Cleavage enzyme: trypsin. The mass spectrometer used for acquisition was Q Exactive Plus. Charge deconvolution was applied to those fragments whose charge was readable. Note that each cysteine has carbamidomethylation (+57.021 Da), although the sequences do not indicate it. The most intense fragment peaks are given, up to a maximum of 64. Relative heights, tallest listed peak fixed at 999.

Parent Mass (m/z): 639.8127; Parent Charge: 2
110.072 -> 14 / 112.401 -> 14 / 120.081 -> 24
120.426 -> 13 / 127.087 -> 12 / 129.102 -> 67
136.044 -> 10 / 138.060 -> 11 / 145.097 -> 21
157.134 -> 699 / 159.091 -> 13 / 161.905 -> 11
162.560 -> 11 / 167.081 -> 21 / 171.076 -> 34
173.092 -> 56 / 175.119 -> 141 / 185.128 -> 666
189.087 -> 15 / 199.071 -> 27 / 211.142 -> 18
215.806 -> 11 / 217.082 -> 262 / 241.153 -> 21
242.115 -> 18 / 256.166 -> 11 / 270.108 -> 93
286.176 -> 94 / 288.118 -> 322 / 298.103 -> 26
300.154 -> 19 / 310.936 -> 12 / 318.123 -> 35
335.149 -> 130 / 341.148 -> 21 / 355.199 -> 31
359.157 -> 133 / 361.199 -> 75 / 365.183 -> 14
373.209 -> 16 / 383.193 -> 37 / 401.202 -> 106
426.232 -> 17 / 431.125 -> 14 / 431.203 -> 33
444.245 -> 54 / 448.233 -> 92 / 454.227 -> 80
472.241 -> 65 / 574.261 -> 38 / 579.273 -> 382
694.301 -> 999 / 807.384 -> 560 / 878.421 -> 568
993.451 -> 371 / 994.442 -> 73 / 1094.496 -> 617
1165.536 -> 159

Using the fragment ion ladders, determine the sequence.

Charge 2+ and m/z 639.8127 put the neutral mass of the precursor at 1277.611 Da.

y ions, from the C-terminus, starting at water plus a proton (19.018):
y1 175.119: +156.101 = R
y2 335.149: +160.030 = C(+57.02)
y3 448.233: +113.084 = L/I
y4 579.273: +131.040 = M
y5 694.301: +115.028 = D
y6 807.384: +113.083 = L/I
y7 878.421: +71.037 = A
y8 993.451: +115.030 = D
y9 1094.496: +101.045 = T
y10 1165.536: +71.040 = A
End of the y ladder to MH+: 113.08 = L/I

The b series is read from the N-terminus and starts from a proton (1.007):
b2 185.128: +184.121 = possibly A + L/I (order not shown)
b3 286.176: +101.048 = T
b4 401.202: +115.026 = D
b5 472.241: +71.039 = A

It matches LATDAIDMLCR, which is 1277.611 Da by calculation. Note that the steps do not separate L from I.

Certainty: confident, 99%
Peak identities: 145.097 (AT-CO internal) | 157.134 (a2) | 173.092 (AT internal) | 175.119 (y1) | 185.128 (b2) | 189.087 (TD-CO internal) | 199.071 (TD-H2O internal) | 217.082 (TD internal) | 270.108 (ATD-H2O internal) | 286.176 (b3) | 288.118 (ATD internal) | 300.154 (DAI internal) | 318.123 (y2-NH3) | 335.149 (y2) | 359.157 (ATDA internal) | 373.209 (a4) | 383.193 (b4-H2O) | 401.202 (b4) | 431.203 (y3-NH3) | 444.245 (a5) | 448.233 (y3) | 454.227 (b5-H2O) | 472.241 (b5) | 574.261 (y10-H2O++) | 579.273 (y4) | 694.301 (y5) | 807.384 (y6) | 878.421 (y7) | 993.451 (y8) | 1094.496 (y9) | 1165.536 (y10)